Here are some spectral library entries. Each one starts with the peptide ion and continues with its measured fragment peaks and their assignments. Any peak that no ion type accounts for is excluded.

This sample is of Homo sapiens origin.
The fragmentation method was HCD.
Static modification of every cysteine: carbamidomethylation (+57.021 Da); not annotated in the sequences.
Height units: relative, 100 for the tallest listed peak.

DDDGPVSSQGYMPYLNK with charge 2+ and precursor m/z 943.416
129.103; 4.64 y1-H2O+
147.113; 5.83 y1+
155.082; 4.39 internal GP
169.134; 14.72 internal PV-CO
197.129; 4.03 internal PV
231.062; 4.30 b2+
233.129; 3.12 internal PY-CO
244.130; 3.74 y2-NH3+
254.151; 4.50 internal GPV
261.125; 5.26 internal PY
261.156; 26.42 y2+
270.109; 3.85 internal DGP
284.161; 4.84 internal PVS
341.183; 8.10 internal GPVS
346.089; 2.57 b3+
369.178; 6.23 internal DGPV
374.207; 2.88 internal PYL
374.244; 15.43 y3+
385.098; 2.63 b4-H2O+
403.110; 5.72 b4+
482.152; 4.59 b5-H2O+
488.252; 5.47 internal PYLN
500.163; 6.81 b5+
537.305; 6.46 y4+
571.237; 8.83 a6+
581.223; 7.75 b6-H2O+
599.233; 14.64 b6+
617.334; 7.73 y5-NH3+
634.357; 100.00 y5+
668.250; 5.04 b7-H2O+
686.264; 7.42 b7+
742.368; 8.98 y13++
748.371; 2.64 y6-NH3+
765.398; 24.85 y6+
770.879; 2.97 y14++
928.463; 7.21 y7+
985.483; 28.03 y8+
1096.515; 8.20 y9-NH3+
1113.545; 9.17 y9+
1121.441; 3.85 b11+
1200.576; 29.74 y10+
1234.481; 3.19 b12-H2O+
1252.478; 3.70 b12+
1270.580; 3.83 y11-NH3+
1287.607; 48.07 y11+
1386.679; 3.62 y12+
1483.734; 3.63 y13+
Confidence: confident

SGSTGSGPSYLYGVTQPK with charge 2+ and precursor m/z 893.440
129.104; 7.55 y1-H2O+
159.079; 8.37 internal TG
214.086; 8.07 b3-H2O+
226.158; 10.82 y2-H2O+
244.169; 75.53 y2+
315.134; 12.74 b4-H2O+
348.159; 8.27 internal PSY
355.201; 9.64 y3-NH3+
372.158; 10.29 b5-H2O+
372.228; 10.21 y3+
459.187; 9.51 b6-H2O+
473.279; 35.02 y4+
516.212; 13.08 b7-H2O+
572.349; 8.88 y5+
626.841; 19.23 y11++
629.371; 65.48 y6+
655.357; 11.37 y12++
768.898; 13.44 y15-H2O++
769.395; 15.00 y15-NH3++
777.906; 19.99 y15++
792.434; 100.00 y7+
863.371; 16.37 b10-H2O+
905.521; 63.15 y8+
1068.588; 32.09 y9+
1155.628; 18.78 y10+
1252.676; 60.91 y11+
1309.698; 45.06 y12+
1396.726; 18.10 y13+
1397.733; 19.42 y13+ M+1
1453.756; 18.66 y14+
Confidence: confident

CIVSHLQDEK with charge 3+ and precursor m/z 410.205
102.055; 10.36 imm(E)
110.071; 41.75 imm(H)
129.102; 37.99 y1-H2O+
130.086; 23.72 y1-NH3+
133.043; 30.30 a1+
147.113; 25.81 y1+
246.126; 100.00 a2+
258.143; 41.60 y2-H2O+
274.121; 8.96 b2+
276.156; 32.37 y2+
306.155; 8.09 internal VSH-H2O
324.166; 16.64 internal VSH
338.182; 7.70 internal SHL
385.195; 25.07 y6++
391.182; 8.38 y3+
428.710; 32.59 y7++
437.250; 6.90 internal IVSH
478.244; 27.17 y8++
494.234; 11.87 internal HLQD
502.213; 7.29 y4-NH3+
519.242; 8.67 y4+
632.323; 27.37 y5+
769.382; 8.34 y6+
856.413; 18.12 y7+
Confidence: confident

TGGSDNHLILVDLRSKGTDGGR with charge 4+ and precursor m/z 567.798
110.071; 5.08 imm(H)
131.081; 11.82 a2+
159.076; 17.26 b2+
175.119; 4.61 y1+
185.165; 53.52 internal LV-CO
213.159; 28.25 internal LV
289.161; 22.28 y3+
335.131; 4.05 b7++
349.528; 7.28 y10+++
391.674; 4.68 b8++
515.279; 5.13 y10-NH3++
523.788; 100.00 y10++
563.544; 4.61 prec-NH3++++
579.664; 6.03 y16+++
581.302; 10.75 y11++
617.678; 4.31 y17+++
630.835; 11.49 y12++
669.254; 4.33 b7+
685.024; 4.78 y19+++
685.364; 7.04 y19+++ M+1
687.378; 29.86 y13++
704.037; 28.20 y20+++
723.044; 39.89 y21+++
743.919; 30.59 y14++
800.461; 15.73 y15++
800.959; 17.26 y15++ M+1
868.985; 4.37 y16++
895.418; 5.13 b9+
Confidence: confident

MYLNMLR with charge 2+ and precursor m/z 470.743
136.076; 16.76 imm(Y)
175.120; 14.60 y1+
228.135; 2.59 internal LN
267.117; 87.35 a2+
271.178; 1.30 y2-NH3+
288.205; 2.63 y2+
295.112; 16.09 b2+
359.179; 2.35 internal LNM
391.199; 1.88 internal YLN
419.245; 6.03 y3+
516.262; 6.20 y4-NH3+
533.288; 40.19 y4+
629.339; 3.56 y5-NH3+
646.372; 100.00 y5+
809.435; 49.71 y6+
Confidence: confident